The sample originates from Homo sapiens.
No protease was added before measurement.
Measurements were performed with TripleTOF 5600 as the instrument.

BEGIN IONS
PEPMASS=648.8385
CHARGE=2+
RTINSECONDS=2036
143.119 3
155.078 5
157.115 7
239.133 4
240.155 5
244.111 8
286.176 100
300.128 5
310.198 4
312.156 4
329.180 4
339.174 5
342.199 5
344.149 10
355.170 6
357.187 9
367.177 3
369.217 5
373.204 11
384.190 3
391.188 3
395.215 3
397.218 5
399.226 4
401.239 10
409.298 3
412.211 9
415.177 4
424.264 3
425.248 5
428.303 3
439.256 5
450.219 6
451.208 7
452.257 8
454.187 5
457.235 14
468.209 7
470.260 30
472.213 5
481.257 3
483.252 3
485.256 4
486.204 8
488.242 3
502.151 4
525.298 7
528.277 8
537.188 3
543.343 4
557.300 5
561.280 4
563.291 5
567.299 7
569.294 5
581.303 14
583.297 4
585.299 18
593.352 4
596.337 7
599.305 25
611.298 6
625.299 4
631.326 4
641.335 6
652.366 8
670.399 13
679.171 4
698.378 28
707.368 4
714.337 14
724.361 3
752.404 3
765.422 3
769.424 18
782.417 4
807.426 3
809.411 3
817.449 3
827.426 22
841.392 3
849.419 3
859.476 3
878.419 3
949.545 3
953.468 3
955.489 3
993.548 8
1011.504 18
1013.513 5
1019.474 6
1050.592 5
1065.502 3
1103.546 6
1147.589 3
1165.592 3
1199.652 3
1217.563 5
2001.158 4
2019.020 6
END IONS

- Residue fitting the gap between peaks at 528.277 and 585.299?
  The gap is 57.022, which matches glycine (G), residue mass 57.021.

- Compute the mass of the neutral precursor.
  Take the m/z, subtract 1.00728, multiply what remains by 2, and you get 1295.662 Da.

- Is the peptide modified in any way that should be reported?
  No, there is none to report.

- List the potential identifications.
  LDLDAGLEPSPGL
Estimated probability: 99%

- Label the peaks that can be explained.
  286.176 = y(3); 470.260 = y(5); 698.378 = b(7); 599.305 = y(6); 827.426 = b(8); 585.299 = b(6); 769.424 = y(8); 1011.504 = b(10); 457.235 = b(4); 581.303 = y(6)-H2O; 373.204 = y(4); 344.149 = internal-DLD; 528.277 = b(5); 452.257 = y(5)-H2O; 567.299 = b(6)-H2O; 557.300 = a(6); 342.199 = b(3); 339.174 = internal-PSPG; 1050.592 = y(11)-H2O; 397.218 = internal-GLEP; 1165.592 = b(12); 1147.589 = b(12)-H2O; 955.489 = y(10); 809.411 = b(8)-H2O